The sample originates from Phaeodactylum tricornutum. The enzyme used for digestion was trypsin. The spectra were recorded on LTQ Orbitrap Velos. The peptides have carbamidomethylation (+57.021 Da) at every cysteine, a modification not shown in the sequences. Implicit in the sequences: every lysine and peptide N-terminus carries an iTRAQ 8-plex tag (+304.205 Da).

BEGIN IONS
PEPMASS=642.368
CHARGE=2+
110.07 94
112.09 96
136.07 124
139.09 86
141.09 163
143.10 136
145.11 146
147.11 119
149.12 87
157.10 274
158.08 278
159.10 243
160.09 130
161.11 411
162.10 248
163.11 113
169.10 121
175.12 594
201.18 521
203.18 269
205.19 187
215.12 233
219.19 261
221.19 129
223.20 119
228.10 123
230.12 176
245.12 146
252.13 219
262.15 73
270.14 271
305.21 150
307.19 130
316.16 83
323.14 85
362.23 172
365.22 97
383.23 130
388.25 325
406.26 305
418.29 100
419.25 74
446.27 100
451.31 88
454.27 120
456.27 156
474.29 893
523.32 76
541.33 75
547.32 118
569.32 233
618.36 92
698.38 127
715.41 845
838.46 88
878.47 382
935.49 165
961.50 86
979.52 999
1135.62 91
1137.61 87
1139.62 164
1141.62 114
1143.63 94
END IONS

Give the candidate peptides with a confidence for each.
* TYPATLASR, probability 0.99

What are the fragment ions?
- 112.09: imm(R-NH3)
- 136.07: imm(Y)
- 175.12: y1
- 215.12: y4-NH3^2
- 245.12: y2-NH3
- 252.13: internal PAT-H2O
- 262.15: y2
- 270.14: internal PAT
- 316.16: y3-NH3
- 383.23: internal PATL
- 406.26: b1
- 446.27: y4
- 454.27: internal PATLA
- 541.33: a2
- 547.32: y5
- 569.32: b2
- 618.36: y6
- 698.38: y7-NH3
- 715.41: y7
- 838.46: b5
- 878.47: y8

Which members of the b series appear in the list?
b1, b2 and b5.

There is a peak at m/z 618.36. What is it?
m/z: 618.36 | Ion: y6 | Description: the last 6 residues (ATLASR), charge 1+

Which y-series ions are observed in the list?
y1, y2, y4, y5, y6, y7 and y8.